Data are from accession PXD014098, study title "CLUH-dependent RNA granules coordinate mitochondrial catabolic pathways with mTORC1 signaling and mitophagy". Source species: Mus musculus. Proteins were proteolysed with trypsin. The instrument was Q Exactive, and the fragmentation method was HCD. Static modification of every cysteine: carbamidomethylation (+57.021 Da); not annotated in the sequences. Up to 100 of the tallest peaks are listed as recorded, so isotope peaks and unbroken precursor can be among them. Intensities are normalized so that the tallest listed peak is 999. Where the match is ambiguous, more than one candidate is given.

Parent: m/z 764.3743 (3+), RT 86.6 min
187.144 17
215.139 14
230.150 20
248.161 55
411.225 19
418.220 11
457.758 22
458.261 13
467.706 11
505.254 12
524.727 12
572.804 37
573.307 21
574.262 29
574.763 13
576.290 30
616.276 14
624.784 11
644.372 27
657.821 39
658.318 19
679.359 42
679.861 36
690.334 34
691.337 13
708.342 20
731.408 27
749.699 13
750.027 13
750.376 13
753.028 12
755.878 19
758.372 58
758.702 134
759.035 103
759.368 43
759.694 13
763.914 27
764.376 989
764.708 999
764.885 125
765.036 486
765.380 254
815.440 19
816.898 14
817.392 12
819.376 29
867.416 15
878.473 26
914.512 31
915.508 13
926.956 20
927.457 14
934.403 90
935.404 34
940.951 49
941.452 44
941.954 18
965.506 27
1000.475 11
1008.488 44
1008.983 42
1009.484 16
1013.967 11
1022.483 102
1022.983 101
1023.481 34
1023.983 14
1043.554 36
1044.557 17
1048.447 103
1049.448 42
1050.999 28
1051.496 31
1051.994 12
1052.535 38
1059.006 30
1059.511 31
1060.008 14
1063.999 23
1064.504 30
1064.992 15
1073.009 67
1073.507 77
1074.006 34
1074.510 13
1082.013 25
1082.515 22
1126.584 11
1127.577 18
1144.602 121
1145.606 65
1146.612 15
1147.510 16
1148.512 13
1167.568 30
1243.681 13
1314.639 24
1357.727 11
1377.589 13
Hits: {"RFNSANEDNVTQ(+0.98)VRTFYTK": "secure"}
Modified residues: deamidation on Q12; Share of listed intensity explained: 81%; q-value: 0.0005; Protein match: Catalase (Cat, P24270); Position in protein: 431-449; Measured neutral mass: 2290.101 Da
Marked peaks: y2 +TK 248.161, y3 +Y 411.225, y6 +RTF 815.440, y7 +V 914.512, y7++ 457.758, y8 +Q(+0.98) 1043.554, y9 +T 1144.602, y9++ 572.804, y10 +V 1243.681, y11++ +N 679.359, b3 +RFN 418.220, b4 +S 505.254, b5 +A 576.290, b6 +N 690.334, b7 +E 819.376, b8 +D 934.403, b8++ 467.706, b9 +N 1048.447, b9++ 524.727, b10 +V 1147.510, b10++ 574.262, b11++ +T 624.784, b14++ +Q(+0.98)VR 816.898, b15++ +T 867.416, b16++ +F 940.951, b17++ +Y 1022.483, b18++ +T 1073.009, y2-H2O 230.150, y9-H2O 1126.584, y9-NH3 1127.577, y18-H2O++ 1059.006, b11-NH3++ 616.276, b17-NH3++ 1013.967, b18-H2O++ 1063.999, precursor-H2O+++ 758.372, precursor-NH3+++ 758.702, precursor+++ 764.376, y7++ M+1 458.261, y9++ M+1 573.307, b10++ M+1 574.763, y11++ M+1 679.861, b6 M+1 691.337, precursor-NH3+++ M+1 759.035, precursor-NH3+++ M+2 759.368, precursor+++ M+1 764.708, precursor+++ M+2 765.036, y7 M+1 915.508, b8 M+1 935.404, b16++ M+1 941.452, b16++ M+2 941.954, b17++ M+1 1022.983, b17++ M+2 1023.481, b17++ M+3 1023.983, y8 M+1 1044.557, b9 M+1 1049.448, y18-H2O++ M+1 1059.511, y18-H2O++ M+2 1060.008, b18-H2O++ M+1 1064.504, b18++ M+1 1073.507, b18++ M+2 1074.006, b18++ M+3 1074.510, y9 M+1 1145.606, y9 M+2 1146.612, b10 M+1 1148.512